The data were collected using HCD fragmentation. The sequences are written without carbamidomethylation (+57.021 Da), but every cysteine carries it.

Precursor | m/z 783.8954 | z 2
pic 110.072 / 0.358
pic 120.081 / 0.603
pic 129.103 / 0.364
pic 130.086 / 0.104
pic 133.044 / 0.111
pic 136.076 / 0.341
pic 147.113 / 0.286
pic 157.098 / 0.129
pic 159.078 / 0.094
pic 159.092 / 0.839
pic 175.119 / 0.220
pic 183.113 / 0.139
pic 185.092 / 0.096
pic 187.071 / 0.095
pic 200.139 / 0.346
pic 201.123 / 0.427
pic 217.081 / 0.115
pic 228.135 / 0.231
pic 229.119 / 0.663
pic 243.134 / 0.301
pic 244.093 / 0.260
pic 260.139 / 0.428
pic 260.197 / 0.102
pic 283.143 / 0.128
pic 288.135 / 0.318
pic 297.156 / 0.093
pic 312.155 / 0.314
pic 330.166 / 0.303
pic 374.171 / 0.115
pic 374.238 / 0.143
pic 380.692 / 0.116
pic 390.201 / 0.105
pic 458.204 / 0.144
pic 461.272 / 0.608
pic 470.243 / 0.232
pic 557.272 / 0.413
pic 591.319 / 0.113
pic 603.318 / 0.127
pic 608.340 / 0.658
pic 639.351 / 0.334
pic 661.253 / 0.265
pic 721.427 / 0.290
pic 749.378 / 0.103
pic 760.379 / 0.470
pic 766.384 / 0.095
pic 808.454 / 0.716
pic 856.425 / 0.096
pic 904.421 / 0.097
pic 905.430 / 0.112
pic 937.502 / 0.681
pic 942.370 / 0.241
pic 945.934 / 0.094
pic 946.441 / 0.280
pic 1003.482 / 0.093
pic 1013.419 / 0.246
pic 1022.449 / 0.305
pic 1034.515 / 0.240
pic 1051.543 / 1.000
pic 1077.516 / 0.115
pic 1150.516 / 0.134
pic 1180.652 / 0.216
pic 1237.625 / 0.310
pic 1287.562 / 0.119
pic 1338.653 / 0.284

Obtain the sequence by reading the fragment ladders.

With a charge of 2+, the precursor at m/z 783.8954 amounts to 1565.776 Da as a neutral molecule.

y series from the C-terminal end, starting value H2O + H+ (19.018):
y1 147.113: +128.095 = K
y2 260.197: +113.084 = L/I
y3 374.238: +114.041 = N
y4 461.272: +87.034 = S
y5 608.340: +147.068 = F
y6 721.427: +113.087 = L/I
y7 808.454: +87.027 = S
y8 937.502: +129.048 = E
y9 1051.543: +114.041 = N
y10 1237.625: +186.082 = W
Mass difference, last y ion to MH+: 329.16 = an unresolved gap

Start at 1.007 (a proton) and follow the b series from the N-terminus:
b2 229.119: +228.112 = a gap (could be D + L/I, or E + V, or M + P, in either order)
b3 330.166: +101.047 = T

What the steps support is [228.112 Da]TWNESLFSNLK; they leave the rest open. Each L may be isoleucine.

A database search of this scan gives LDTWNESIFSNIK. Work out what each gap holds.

LD weighs 228.111, for the gap of 228.112.
The whole peptide comes to 1565.773 Da, against 1565.776 measured.

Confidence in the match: 0.99
Fragment assignments:
ion	m/z
immonium F	120.081
y1-18	129.103
y1-17	130.086
y1	147.113
immonium W	159.092
internal-NI-28	200.139
a2	201.123
internal-DT	217.081
internal-NI	228.135
b2	229.119
internal-NE	244.093
internal-TW-28	260.139
y2	260.197
internal-TW	288.135
b3-18	312.155
b3	330.166
y3	374.238
y4	461.272
y5-17	591.319
y5	608.340
y6	721.427
y7	808.454
y8	937.502
y9-17	1034.515
y9	1051.543
y10	1237.625